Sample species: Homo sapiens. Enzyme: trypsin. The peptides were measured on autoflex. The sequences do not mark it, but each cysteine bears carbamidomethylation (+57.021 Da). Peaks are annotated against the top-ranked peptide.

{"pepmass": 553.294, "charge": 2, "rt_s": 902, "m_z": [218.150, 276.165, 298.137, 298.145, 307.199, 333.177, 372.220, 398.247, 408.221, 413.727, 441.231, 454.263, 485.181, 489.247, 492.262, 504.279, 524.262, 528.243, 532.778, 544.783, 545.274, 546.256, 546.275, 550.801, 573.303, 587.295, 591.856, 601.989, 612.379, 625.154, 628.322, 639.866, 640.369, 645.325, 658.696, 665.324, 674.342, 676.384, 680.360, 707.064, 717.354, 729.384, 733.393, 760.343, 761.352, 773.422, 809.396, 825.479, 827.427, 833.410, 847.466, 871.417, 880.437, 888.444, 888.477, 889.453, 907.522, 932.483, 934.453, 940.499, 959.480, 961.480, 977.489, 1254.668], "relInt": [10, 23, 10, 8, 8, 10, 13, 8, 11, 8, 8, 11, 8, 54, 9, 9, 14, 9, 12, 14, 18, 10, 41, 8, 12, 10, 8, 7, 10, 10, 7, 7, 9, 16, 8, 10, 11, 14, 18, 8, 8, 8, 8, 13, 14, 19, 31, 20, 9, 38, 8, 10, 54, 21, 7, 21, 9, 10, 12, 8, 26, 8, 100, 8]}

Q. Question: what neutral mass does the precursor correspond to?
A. 1104.573 Da, from (m/z − 1.00728) × 2.

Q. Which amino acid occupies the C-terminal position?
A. K = lysine.

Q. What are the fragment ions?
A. y(2) (218.150); y(3) (333.177); y(6) (680.360); y(7) (809.396); y(8) (880.437); y(9) (977.489); y(9)++ (489.247); b(5) (573.303); b(6) (674.342); b(7) (773.422); b(8) (888.444); b(9) (959.480); b(4)-H2O (408.221); b(8)-NH3 (871.417); precursor-NH3++ (544.783); int. PAE (298.137); int. PAEFT (546.256); int. PAEFTV (645.325); b(8) isotope (889.453)

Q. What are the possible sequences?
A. KPAEFTVDAK (confidence 99%)

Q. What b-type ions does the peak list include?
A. b5, b6, b7, b8 and b9.